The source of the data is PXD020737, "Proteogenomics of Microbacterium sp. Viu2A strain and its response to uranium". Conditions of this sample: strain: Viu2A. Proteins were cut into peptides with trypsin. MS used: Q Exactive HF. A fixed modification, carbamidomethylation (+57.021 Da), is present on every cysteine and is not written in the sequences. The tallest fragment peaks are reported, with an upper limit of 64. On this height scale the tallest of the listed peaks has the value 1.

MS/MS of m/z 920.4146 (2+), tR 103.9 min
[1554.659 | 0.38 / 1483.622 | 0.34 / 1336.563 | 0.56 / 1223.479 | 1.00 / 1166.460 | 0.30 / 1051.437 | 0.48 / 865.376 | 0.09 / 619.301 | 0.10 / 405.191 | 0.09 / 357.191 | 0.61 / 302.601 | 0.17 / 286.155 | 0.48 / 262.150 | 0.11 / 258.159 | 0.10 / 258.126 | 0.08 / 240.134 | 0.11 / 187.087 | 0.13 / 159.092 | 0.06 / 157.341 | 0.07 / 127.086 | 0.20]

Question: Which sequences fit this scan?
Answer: VWAFLGDGEMDEVESR
ID confidence: near certain, 99%

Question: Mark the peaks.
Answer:
262.150  y2
619.301  y5
865.376  y7
1051.437  y9
1166.460  y10
1223.479  y11
1336.563  y12
1483.622  y13
1554.659  y14
286.155  b2
357.191  b3
258.159  a2
405.191  WAF internal
159.092  immonium W

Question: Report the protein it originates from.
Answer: Pyruvate dehydrogenase (Acetyl-transferring), homodimeric type (aceE, A0ACD4BAR4, Microbacterium maritypicum), residues 233 to 248 (shared; other genes: 1).